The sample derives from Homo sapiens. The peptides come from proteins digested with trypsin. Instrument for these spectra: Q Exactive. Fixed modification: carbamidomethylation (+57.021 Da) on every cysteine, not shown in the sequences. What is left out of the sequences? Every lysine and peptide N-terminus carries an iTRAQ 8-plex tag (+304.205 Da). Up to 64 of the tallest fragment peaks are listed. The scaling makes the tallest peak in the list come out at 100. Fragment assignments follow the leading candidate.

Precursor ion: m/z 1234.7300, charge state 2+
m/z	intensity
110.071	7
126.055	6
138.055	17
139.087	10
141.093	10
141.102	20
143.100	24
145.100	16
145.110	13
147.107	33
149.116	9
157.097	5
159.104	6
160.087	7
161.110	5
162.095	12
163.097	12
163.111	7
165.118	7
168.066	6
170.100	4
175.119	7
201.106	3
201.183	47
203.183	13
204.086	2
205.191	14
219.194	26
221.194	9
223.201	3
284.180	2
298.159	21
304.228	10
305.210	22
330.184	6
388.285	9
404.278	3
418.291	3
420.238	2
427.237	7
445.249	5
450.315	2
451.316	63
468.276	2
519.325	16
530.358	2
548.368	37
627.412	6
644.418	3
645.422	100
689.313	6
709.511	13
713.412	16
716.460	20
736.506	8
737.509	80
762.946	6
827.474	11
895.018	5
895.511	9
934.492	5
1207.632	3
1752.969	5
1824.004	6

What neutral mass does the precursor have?
The m/z less the proton mass (1.00728), all multiplied by 2, is 2467.445 Da.

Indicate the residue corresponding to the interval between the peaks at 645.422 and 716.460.
The interval measures 71.038 and matches alanine (A), residue mass 71.037.

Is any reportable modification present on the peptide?
Nope.

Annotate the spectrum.
y(1) at 451.316 | y(2) at 548.368 | y(3) at 645.422 | y(4) at 716.460 | b(1) at 737.509 | b(7) 2+ at 713.412 | b(8) 2+ at 762.946 | b(9) 2+ at 827.474 | y(2)-H2O at 530.358 | y(3)-H2O at 627.412 | a(1) at 709.511 | int PFSIED at 689.313 | cleaved tag at 305.210

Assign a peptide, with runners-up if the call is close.
1. KPFSIEDVEVAPPK (secure)

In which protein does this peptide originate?
All-trans-retinol dehydrogenase [NAD(+)] ADH1B (ADH1B, P00325), residues 20 to 33.

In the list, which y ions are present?
y1, y2, y3 and y4.

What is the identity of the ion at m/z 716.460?
The peak at m/z 716.460 belongs to y(4), i.e. the last 4 residues (APPK), charge 1+.

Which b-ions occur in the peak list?
b1, b7, b8 and b9.